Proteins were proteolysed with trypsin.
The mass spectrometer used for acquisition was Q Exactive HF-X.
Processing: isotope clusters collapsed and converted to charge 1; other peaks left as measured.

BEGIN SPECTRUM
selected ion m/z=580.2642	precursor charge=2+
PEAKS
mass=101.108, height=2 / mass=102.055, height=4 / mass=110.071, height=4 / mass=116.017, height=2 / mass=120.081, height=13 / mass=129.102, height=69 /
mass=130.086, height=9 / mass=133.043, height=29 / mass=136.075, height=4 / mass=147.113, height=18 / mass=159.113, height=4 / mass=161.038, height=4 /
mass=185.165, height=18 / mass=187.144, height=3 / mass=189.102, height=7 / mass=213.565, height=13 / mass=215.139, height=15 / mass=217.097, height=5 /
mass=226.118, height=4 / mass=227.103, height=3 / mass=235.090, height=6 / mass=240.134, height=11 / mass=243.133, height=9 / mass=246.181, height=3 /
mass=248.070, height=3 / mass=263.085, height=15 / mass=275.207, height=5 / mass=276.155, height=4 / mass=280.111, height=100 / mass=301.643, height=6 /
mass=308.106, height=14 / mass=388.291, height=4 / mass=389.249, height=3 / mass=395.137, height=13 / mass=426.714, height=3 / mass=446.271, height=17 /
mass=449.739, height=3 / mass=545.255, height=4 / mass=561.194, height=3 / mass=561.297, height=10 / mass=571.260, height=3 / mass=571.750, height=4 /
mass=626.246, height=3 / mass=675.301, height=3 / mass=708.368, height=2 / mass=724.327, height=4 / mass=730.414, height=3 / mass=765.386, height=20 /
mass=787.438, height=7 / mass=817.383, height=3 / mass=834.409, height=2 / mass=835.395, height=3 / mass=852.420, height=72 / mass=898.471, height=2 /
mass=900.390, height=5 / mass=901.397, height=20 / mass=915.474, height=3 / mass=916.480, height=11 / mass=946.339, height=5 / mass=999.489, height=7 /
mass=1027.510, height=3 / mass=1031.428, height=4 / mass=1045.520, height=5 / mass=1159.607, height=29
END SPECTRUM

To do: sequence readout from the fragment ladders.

The precursor has m/z 580.2642 and charge 2+, which gives a neutral mass of 1158.514 Da.

y ladder from the C-terminus, baseline water + proton = 19.018:
y1 147.113: +128.095 = K
y2 275.207: +128.094 = K
y3 389.249: +114.042 = N
y4 446.271: +57.022 = G
y5 561.297: +115.026 = D
y6 708.368: +147.071 = F
y7 765.386: +57.018 = G
y8 852.420: +87.034 = S
y9 999.489: +147.069 = F
What remains between the final y ion and the whole peptide (MH+)? 160.03 = C(+57.02)

b series, reading in from the N-terminus, initial value a proton (1.007):
b2 308.106: +307.099 = tentatively C(+57.02) + F, order unknown
b3 395.137: +87.031 = S

This spectrum was matched to C[Carbamidomethyl]FSGFDGNKK, which has a computed mass of 1158.513 Da.

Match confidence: firm
Interpreted peaks: 147.113 = y1, 275.207 = y2, 389.249 = y3, 446.271 = y4, 561.297 = y5, 708.368 = y6, 765.386 = y7, 852.420 = y8, 426.714 = y8^2+, 999.489 = y9, 308.106 = b2, 395.137 = b3, 129.102 = y1-H2O, 130.086 = y1-NH3, 834.409 = y8-H2O, 835.395 = y8-NH3, 133.043 = a1, 280.111 = a2, 571.260 = p-H2O^2+, 571.750 = p-NH3^2+, 101.108 = imm(K), 120.081 = imm(F)